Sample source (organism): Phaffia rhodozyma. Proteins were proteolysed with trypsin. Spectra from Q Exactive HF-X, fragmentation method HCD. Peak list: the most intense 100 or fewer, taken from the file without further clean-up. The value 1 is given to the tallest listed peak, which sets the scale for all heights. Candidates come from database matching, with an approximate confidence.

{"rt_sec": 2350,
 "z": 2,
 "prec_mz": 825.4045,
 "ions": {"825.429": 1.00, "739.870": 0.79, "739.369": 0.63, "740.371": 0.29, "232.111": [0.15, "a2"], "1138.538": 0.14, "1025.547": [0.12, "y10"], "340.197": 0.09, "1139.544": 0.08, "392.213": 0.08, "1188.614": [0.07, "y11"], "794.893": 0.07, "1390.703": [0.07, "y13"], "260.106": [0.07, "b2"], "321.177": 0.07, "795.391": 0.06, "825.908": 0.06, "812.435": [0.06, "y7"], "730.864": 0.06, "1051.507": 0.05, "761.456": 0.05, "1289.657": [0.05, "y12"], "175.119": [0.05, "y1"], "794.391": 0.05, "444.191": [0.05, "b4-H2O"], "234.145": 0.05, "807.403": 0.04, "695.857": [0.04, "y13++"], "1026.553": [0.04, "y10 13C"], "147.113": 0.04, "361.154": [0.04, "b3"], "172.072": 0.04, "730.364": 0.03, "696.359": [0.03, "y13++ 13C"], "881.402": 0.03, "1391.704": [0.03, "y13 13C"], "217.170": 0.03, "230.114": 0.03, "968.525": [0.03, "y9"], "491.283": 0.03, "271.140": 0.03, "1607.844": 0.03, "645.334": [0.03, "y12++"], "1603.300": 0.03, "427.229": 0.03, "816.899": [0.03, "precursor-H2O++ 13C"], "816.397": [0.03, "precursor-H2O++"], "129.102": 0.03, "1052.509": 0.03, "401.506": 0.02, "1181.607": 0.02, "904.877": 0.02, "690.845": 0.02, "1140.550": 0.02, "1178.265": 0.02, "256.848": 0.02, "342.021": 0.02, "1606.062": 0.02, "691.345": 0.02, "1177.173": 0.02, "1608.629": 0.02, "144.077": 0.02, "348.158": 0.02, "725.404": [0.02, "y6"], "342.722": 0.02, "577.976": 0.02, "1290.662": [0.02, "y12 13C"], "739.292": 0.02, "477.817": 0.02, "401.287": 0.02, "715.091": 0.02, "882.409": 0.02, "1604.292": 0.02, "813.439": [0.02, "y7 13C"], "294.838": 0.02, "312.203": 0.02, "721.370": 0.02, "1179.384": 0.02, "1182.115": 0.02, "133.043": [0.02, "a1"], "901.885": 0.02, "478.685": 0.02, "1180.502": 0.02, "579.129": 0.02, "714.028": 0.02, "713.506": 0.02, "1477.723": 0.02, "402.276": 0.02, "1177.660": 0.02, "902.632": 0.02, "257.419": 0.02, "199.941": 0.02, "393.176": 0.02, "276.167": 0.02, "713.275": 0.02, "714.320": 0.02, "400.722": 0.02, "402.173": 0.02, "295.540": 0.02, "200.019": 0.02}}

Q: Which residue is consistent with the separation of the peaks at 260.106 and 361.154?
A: A gap of 101.048 fits threonine (T), residue mass 101.048.

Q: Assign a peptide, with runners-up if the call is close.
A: C(cam)VTTYGGVSHTQLAR, very strong, 99%